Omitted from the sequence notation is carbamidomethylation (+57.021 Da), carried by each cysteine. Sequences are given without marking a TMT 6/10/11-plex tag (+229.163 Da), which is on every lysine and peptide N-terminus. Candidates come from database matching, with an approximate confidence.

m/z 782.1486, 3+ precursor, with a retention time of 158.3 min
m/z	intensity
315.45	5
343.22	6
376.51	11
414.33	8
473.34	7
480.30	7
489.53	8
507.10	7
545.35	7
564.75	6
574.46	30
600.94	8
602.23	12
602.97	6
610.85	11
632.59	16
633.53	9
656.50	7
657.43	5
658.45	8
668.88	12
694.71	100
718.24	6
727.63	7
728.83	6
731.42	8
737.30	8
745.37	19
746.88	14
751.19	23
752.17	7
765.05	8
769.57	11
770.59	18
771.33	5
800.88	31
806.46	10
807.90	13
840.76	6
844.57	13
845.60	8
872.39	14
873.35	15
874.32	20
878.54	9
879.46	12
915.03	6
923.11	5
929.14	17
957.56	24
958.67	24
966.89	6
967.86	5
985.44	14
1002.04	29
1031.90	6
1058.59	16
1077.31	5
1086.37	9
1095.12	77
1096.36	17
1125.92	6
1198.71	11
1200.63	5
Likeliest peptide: LAMSIPDKWIELLK (prob. 99%)
Modifications: only the fixed ones | Elemental formula: C102[13C]12H189N20[15N]3O26S | Intensity explained: 41% | Bonds covered: 10 of 13 | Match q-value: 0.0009 | Protein: 1,4-alpha-glucan branching enzyme (PAPYR_4113, A0ABQ8UQU5) | Residues: 454-467 | Stretches of unproven order: S4-I5, P6-D7, K8-W9
Assigned peaks: b_1 343.22 | y_1 376.51 | b_2 414.33 | y_2 489.53 | b_3 545.35 | y_11^3+ 600.94 | y_3 602.23 | y_7^2+ 694.71 | y_4 731.42 | b_5 745.37 | b_9^2+ 751.19 | y_9^2+ 800.88 | b_10^2+ 807.90 | y_5 844.57 | y_5 iso1 845.60 | b_11^2+ 872.39 | b_7 957.56 | b_13^2+ 985.44 | y_13^2+ 1002.04

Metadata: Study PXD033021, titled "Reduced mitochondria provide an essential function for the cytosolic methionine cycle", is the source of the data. Organism: Paratrimastix pyriformis. The digest was prepared with trypsin. Instrument used: Orbitrap Fusion. Fragmentation used: CID. MS2 resolution: low (0.5 m/z tolerance).